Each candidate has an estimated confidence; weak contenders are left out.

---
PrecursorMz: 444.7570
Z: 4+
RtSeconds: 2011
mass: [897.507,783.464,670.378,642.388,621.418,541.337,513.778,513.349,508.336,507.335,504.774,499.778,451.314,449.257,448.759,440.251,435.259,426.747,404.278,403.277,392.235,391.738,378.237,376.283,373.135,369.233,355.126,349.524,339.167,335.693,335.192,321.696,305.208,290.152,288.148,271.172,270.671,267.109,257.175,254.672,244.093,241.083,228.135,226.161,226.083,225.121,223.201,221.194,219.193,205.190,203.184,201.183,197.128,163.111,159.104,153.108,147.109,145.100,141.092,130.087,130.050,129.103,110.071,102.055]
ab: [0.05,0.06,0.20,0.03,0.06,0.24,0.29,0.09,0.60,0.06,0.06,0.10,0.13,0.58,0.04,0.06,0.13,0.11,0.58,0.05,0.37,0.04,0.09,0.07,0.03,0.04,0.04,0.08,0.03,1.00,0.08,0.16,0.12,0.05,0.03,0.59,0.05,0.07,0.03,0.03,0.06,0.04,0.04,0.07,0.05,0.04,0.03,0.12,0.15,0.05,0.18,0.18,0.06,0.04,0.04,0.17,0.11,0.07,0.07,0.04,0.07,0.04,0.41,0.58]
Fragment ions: 451.31 (y1), 226.16 (y1^2+), 508.34 (y2), 254.67 (y2^2+), 621.42 (y3), 440.25 (y5^2+), 404.28 (b1), 541.34 (b2), 271.17 (b2^2+), 670.38 (b3), 335.69 (b3^2+), 783.46 (b4), 392.24 (b4^2+), 897.51 (b5), 449.26 (b5^2+), 513.78 (b6^2+), 504.77 (b6-H2O^2+), 376.28 (a1), 513.35 (a2), 642.39 (a3), 226.08 (internal-NE-H2O), 228.14 (internal-LN), 244.09 (internal-NE), 267.11 (internal-HE), 373.14 (internal-NEE), 102.06 (imm E), 110.07 (imm H), 305.21 (tag ion)
Possible identities:
1. (itraq8)-VHELNEEIGK(itraq8) (0.99)
Modified residues: an iTRAQ 8-plex tag on the N-terminus and an iTRAQ 8-plex tag on K10
Calculated monoisotopic mass: 1775.0039 Da
Precursor mass error: -2.8 ppm
Precursor neutral mass: 1774.999 Da
Order taken from the database: none

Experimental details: Organism: Capra hircus. Experimental condition: strain: Anhui white goat; material: ovary; itraq mix: prepubertal and pubertal ovaries. Enzyme: trypsin. Data were collected on Q Exactive HF.